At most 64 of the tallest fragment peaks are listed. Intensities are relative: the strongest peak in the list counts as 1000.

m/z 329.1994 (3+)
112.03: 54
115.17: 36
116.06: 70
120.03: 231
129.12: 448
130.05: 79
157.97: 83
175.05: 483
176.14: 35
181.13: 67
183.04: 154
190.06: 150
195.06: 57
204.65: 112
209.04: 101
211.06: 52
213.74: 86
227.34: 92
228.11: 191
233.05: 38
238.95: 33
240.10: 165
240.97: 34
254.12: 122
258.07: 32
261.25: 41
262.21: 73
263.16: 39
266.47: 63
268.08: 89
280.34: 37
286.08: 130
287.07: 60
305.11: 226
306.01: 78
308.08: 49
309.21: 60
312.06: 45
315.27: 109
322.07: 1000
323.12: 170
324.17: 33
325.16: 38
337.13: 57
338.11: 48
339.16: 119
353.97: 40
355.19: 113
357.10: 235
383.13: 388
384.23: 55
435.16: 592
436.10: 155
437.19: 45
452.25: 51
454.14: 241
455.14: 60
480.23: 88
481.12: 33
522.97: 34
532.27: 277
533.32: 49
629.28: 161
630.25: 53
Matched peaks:
120.03	imm. F
157.97	y_1-NH3
175.05	y_1
211.06	b_2-NH3
228.11	b_2
305.11	y_2-NH3
315.27	y_5 2+
322.07	y_2
339.16	b_3-H2O
357.10	b_3
435.16	y_3
436.10	y_3 M+1
454.14	b_4
455.14	b_4 M+1
532.27	y_4
533.32	y_4 M+1
629.28	y_5
630.25	y_5 M+1
Interpretation: VKEPPIFR
Confidence in the match: 99%
Other possibilities: -
Molecular formula: C47H76N12O11; Error: +0.7 ppm; Intensity explained: 52%; Bond coverage: 6 of 7; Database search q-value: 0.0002; Observed mass: 984.576 Da

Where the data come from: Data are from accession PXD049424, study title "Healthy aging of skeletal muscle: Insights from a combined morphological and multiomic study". The sample material stems from Homo sapiens. Recorded for this sample: material: skeletal muscle biopsy; clinical group: healthy (no neuromuscular disorder); extract: whole tissue protein lysate, tryptic digest. Proteins were digested with trypsin. The peptide ions were fragmented by HCD; the mass spectrometer was Orbitrap Fusion Lumos. Fragment tolerance: 0.5 m/z.